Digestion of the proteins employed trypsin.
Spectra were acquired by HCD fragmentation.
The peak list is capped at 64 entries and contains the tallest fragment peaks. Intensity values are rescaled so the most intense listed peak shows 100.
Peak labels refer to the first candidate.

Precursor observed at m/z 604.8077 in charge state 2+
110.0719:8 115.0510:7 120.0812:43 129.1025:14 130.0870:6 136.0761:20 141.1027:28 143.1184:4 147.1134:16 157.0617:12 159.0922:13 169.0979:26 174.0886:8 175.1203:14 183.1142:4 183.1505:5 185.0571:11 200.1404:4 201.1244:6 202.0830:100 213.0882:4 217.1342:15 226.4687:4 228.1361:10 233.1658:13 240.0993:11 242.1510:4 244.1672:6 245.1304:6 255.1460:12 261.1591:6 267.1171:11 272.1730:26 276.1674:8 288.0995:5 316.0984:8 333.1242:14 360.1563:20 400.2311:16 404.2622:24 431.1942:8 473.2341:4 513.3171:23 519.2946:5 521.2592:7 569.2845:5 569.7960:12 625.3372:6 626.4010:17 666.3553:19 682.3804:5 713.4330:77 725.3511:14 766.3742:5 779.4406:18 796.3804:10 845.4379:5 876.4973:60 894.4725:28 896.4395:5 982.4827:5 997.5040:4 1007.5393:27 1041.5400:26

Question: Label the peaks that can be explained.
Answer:
202.08,b2
713.43,y6
876.50,y7
1007.54,y8
272.17,y2
513.32,y4
136.08,Y immonium
626.40,y5
400.23,y3
333.12,b3
175.12,y1
255.15,y2-NH3
185.06,b2-NH3
174.09,a2
316.10,b3-NH3
201.12,int SL
183.11,int SL-H2O
242.15,int LQ

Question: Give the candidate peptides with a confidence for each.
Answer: SNMYSLLQPR
Match probability: 0.99

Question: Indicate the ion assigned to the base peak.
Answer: m/z 202.0830 is assigned as b2, that is, the first 2 residues (SN), charge 1+.

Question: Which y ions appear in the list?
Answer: y1, y2, y3, y4, y5, y6, y7 and y8.

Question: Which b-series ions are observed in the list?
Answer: b2 and b3.